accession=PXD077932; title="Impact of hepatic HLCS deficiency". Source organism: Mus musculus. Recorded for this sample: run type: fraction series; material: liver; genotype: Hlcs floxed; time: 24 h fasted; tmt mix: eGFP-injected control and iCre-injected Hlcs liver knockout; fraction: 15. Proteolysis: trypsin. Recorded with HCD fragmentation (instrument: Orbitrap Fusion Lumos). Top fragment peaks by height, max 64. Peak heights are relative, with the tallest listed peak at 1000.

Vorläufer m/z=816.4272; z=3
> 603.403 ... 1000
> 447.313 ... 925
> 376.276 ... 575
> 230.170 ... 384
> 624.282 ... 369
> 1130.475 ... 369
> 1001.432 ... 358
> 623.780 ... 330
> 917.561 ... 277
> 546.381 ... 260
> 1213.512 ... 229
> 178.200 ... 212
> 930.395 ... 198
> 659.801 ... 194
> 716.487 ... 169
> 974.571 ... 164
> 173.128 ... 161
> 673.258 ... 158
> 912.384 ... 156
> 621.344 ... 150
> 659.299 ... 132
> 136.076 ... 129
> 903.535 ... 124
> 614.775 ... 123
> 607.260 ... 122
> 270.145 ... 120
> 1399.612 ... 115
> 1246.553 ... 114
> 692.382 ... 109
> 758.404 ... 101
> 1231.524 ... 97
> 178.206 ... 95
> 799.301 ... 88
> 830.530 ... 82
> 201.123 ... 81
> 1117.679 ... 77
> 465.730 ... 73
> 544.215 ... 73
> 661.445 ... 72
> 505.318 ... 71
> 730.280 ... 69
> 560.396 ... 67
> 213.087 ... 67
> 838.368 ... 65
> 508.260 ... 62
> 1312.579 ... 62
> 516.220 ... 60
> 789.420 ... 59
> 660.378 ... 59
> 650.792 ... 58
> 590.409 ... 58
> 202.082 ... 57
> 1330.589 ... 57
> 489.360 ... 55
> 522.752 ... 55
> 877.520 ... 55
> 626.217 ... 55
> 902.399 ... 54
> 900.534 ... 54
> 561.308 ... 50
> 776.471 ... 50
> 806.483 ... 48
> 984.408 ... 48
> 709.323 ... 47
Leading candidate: YENHEGSLAETVSISNLGVAK(+229.16)
Certainty: 99%
Next best: none close
Mods: a TMT 6/10/11-plex tag on K21 | Chemical formula: C103[13C]4H172N27[15N]O37 | Share of listed intensity explained: 65% | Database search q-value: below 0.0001 | Residues the ladder does not order: Y1-H4, S7-L8, S13-I14
Annotation: y1 +K(+229.16) (376.276), y2 +A (447.313), y3 +V (546.381), y4 +G (603.403), y5 +L (716.487), y6 +N (830.530), y7 +S (917.561), y9 +SI (1117.679), b4 (544.215), b5 +E (673.258), b6 +G (730.280), b8 +SL (930.395), b9 +A (1001.432), b10 +E (1130.475), b11 +T (1231.524), b12 +V (1330.589), y7-NH3 (900.534), b7-H2O (799.301), b8-H2O (912.384), b9-NH3 (984.408), b11-H2O (1213.512), b11-H2O(2+) (607.260), b12-H2O (1312.579), b13-H2O (1399.612), a4 (516.220), a8 (902.399), int SL-CO (173.128), int SL (201.123), int SN (202.082), immonium Y (136.076), whole tag (230.170)